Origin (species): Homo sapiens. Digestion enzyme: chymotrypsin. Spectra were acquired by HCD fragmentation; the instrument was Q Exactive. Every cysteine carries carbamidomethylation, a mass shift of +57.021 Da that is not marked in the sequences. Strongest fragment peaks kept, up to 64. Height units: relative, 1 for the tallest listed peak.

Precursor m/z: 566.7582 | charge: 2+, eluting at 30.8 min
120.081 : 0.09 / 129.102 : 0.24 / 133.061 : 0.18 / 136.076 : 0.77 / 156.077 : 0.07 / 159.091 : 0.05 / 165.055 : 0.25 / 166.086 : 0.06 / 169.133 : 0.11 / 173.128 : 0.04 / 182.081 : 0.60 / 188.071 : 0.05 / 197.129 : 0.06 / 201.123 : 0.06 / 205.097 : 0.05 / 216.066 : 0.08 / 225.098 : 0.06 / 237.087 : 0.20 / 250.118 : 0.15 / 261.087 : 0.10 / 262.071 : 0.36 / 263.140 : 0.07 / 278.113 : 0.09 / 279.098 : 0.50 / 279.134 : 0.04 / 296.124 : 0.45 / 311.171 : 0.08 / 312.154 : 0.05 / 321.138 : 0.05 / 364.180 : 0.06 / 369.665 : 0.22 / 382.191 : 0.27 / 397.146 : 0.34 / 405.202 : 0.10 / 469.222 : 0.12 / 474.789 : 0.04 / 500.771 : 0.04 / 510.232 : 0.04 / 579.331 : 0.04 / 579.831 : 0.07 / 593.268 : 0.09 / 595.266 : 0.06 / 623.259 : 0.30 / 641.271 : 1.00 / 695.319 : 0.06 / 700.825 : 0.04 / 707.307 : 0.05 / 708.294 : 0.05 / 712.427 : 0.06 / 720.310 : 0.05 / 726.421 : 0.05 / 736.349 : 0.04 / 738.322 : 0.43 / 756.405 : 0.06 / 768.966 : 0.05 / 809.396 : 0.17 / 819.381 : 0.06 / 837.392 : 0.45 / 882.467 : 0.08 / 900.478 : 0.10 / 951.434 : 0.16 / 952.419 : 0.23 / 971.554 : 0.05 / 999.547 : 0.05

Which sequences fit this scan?
- MIHSGDPVNY	0.99

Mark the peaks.
b6+ at 641.271, imm. Y at 136.076, y1+ at 182.081, y2-NH3+ at 279.098, b8+ at 837.392, y2+ at 296.124, b7+ at 738.322, HSGD internal at 397.146, b6-H2O+ at 623.259, b3+ at 382.191, b7++ at 369.665, a8+ at 809.396, b9+ at 951.434, b4+ at 469.222, PV-CO internal at 169.133, y2-H2O+ at 278.113, PVN internal at 311.171, HS internal at 225.098, b3-H2O+ at 364.180, b8-H2O+ at 819.381, PV internal at 197.129, b6++ at 321.138, b7-H2O+ at 720.310, DPV internal at 312.154

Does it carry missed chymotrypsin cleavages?
Missed sites: 0.

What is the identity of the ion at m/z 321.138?
The annotation at m/z 321.138 is b6++, which stands for the first 6 residues (MIHSGD), charge 2+.